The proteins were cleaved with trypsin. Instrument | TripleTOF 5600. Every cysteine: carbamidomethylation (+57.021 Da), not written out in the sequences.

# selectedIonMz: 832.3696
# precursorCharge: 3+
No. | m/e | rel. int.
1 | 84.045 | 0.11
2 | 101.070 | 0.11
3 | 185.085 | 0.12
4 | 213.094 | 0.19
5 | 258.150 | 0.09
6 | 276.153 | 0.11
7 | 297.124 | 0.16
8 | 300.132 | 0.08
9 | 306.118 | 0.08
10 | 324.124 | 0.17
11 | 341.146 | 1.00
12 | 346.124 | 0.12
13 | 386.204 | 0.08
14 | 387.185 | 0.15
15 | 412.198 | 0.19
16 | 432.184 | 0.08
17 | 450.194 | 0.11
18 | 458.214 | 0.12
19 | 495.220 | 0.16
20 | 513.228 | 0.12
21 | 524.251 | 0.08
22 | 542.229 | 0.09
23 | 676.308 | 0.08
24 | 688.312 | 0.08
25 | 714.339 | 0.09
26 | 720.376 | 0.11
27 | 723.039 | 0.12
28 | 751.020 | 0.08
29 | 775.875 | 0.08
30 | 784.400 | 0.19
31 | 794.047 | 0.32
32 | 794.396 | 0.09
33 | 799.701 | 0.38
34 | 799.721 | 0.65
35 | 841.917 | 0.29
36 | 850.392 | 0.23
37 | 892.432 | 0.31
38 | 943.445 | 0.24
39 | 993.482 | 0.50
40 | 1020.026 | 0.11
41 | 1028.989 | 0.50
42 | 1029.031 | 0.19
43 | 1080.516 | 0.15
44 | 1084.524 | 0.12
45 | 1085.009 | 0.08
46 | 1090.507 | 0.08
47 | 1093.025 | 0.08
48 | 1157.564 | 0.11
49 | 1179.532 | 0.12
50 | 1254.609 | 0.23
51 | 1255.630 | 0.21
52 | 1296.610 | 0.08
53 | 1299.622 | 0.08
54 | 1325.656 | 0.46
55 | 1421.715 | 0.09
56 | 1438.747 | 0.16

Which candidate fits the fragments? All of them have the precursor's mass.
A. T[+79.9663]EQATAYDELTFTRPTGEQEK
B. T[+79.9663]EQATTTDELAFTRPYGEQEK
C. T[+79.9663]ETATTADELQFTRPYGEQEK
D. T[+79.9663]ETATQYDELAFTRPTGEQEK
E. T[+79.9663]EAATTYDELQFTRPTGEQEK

Option B: T[+79.9663]EQATTTDELAFTRPYGEQEK.

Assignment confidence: very strong, 99%
Peak identities: 84.045 immonium E-18, 101.070 immonium Q, 258.150 y2-18, 276.153 y2, 341.146 b3-98, 346.124 internal TDE, 386.204 y3-18, 387.185 y3-17, 513.228 b5-98, 775.875 y13-17(2+), 784.400 y13(2+), 799.721 precursor-98(3+), 841.917 y14(2+), 850.392 y7, 892.432 y15(2+), 993.482 y17(2+), 1028.989 y18(2+), 1084.524 y19-17(2+), 1090.507 y9-17, 1093.025 y19(2+), 1157.564 y20(2+), 1254.609 y10, 1325.656 y11, 1421.715 y12-17, 1438.747 y12